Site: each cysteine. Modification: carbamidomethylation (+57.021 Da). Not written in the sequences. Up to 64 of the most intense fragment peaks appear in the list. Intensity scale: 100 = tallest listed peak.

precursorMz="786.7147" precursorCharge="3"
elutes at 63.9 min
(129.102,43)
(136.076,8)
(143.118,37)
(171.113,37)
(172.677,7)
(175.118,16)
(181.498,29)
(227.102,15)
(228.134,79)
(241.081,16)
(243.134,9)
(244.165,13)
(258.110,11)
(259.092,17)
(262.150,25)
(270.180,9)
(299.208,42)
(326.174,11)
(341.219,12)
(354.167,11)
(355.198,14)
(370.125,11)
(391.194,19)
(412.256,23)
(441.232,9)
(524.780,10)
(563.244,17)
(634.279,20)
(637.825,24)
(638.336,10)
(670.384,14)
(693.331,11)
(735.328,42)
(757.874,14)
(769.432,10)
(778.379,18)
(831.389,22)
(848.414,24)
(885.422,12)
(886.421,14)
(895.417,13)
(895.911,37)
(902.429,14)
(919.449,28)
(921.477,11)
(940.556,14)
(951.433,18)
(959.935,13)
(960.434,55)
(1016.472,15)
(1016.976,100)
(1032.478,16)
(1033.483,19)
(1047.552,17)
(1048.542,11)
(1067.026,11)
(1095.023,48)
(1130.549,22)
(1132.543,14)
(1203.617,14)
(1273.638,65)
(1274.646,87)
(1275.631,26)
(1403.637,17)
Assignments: a2 = 143.12; b2 = 171.11; y1 = 175.12; b3 = 228.13; y2 = 262.15; GVL internal = 270.18; AGVL internal = 341.22; PEK internal = 355.20; y3 = 391.19; y5 = 563.24; y6 = 634.28; y13-NH3^2+ = 693.33; y7 = 735.33; y8-NH3 = 831.39; y8 = 848.41; y16^2+ = 895.42; y9-NH3 = 902.43; y9 = 919.45; y17^2+ = 959.94; y18^2+ = 1016.47; y10 = 1047.55; y12 = 1273.64; y12 13C = 1274.65
Candidates:
1) VAGVLEEEEEPEKALTAGDESR: near certain, 99%
Mods: none
Error: -0.5 ppm
Backbone bonds with an ion: 15 of 21
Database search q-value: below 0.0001
Protein match: Uncharacterized protein (TGME49_243460, S8FA25)
Taxon: Toxoplasma gondii
Order not fixed by the main ion series: V1-A2, P11-E12, G18-D19

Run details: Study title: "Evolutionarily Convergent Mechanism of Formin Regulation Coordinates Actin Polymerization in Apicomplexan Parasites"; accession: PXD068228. Sample: Toxoplasma gondii ME49. Conditions of this sample: strain: ME49; extract: in-gel tryptic digest. Digest: trypsin. MS/MS acquired on Orbitrap Eclipse.